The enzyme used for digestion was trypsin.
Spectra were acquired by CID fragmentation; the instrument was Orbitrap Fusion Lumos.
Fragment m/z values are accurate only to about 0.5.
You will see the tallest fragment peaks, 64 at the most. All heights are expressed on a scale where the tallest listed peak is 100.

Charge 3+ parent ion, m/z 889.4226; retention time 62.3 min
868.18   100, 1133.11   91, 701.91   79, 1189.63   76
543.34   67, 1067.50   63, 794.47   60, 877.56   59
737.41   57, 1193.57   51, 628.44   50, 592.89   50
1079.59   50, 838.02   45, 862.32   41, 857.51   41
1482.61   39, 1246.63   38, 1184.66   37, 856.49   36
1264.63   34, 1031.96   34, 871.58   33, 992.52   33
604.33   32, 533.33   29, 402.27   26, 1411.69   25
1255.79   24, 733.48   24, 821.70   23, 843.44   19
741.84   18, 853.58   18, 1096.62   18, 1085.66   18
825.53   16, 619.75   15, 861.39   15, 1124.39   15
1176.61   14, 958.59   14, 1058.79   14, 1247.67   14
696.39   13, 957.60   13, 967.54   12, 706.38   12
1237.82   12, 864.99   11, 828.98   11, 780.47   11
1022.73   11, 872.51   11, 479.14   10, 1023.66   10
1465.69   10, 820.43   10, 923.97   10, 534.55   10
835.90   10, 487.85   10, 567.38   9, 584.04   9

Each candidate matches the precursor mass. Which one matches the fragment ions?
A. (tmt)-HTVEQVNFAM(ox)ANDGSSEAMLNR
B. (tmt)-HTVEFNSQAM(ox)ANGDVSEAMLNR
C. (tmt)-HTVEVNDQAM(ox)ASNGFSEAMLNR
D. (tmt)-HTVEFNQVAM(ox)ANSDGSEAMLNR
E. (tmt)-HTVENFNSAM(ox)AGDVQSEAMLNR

Choose D, (tmt)-HTVEFNQVAM(ox)ANSDGSEAMLNR. Matched b and y fragment ions: 29 for A, 17 for B, 15 for C, 36 for D and 16 for E.

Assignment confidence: very high
Ion assignments: 402.27 is y3, 533.33 is y4, 543.34 is b7 2+, 567.38 is b3, 592.89 is b8 2+, 604.33 is y5, 628.44 is b9 2+, 696.39 is b4, 701.91 is b10 2+, 706.38 is y13 2+, 733.48 is y6, 737.41 is b11 2+, 741.84 is y14 2+, 794.47 is b12 2+, 820.43 is y7, 825.53 is b5-H2O, 828.98 is b13-H2O 2+, 838.02 is b13 2+, 843.44 is b5, 877.56 is y8, 923.97 is b15 2+, 957.60 is b6, 958.59 is b16-H2O 2+, 967.54 is b16 2+, 992.52 is y9, 1031.96 is b17 2+, 1067.50 is b18 2+, 1079.59 is y10, 1085.66 is b7, 1133.11 is b19 2+, 1184.66 is b8, 1189.63 is b20 2+, 1193.57 is y11, 1246.63 is b21 2+, 1255.79 is b9, 1264.63 is y12, 1411.69 is y13, 1465.69 is y14-NH3, 1482.61 is y14